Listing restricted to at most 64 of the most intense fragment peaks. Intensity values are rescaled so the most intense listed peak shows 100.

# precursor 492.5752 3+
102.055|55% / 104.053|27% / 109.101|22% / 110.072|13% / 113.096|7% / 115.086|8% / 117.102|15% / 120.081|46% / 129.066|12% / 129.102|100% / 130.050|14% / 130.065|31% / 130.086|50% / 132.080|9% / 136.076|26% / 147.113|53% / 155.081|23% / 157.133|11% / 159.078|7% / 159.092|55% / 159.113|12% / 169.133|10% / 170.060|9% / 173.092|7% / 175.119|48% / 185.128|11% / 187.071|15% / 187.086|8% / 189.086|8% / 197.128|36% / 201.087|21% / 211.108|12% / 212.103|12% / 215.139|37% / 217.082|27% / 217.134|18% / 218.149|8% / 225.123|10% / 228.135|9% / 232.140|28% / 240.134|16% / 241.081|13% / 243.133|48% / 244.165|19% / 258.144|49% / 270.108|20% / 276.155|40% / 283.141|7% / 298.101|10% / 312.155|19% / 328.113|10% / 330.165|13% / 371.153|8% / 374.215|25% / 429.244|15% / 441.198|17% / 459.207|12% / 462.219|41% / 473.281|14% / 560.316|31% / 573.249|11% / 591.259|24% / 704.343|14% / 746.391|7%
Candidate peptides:
#1 IESEIAELEGEEK - 99%
PTMs: none
Molecular formula: C62H102N14O27
Precursor mass error: -0.1 ppm
Matched intensity: 42%
Backbone bonds with an ion: 8 of 12
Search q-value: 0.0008
From protein: Ribosome-binding ATPase YchF (ychF, A0A0B6ALM3)
Location: 243-255
Protein's organism: Priestia megaterium
Precursor neutral mass: 1474.704 Da
Order taken from the database: I1-E2, I5-E7, G10-E11
Matched peaks: 102.055 (Imm-E) | 129.102 (y1-H2O) | 130.086 (y1-NH3) | 147.113 (y1) | 215.139 (a2) | 225.123 (b2-H2O) | 243.133 (b2) | 258.144 (y2-H2O) | 276.155 (y2) | 312.155 (b3-H2O) | 330.165 (b3) | 441.198 (b4-H2O) | 459.207 (b4) | 462.219 (y4) | 573.249 (y5-H2O) | 591.259 (y5) | 704.343 (y6)

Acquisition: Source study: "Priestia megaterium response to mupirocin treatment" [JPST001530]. The sample is from Priestia megaterium NBRC 15308 = ATCC 14581. Recorded for this sample: strain: NBRC 15308 (ATCC 14581). Digestion was done with trypsin. Instrument = Q Exactive.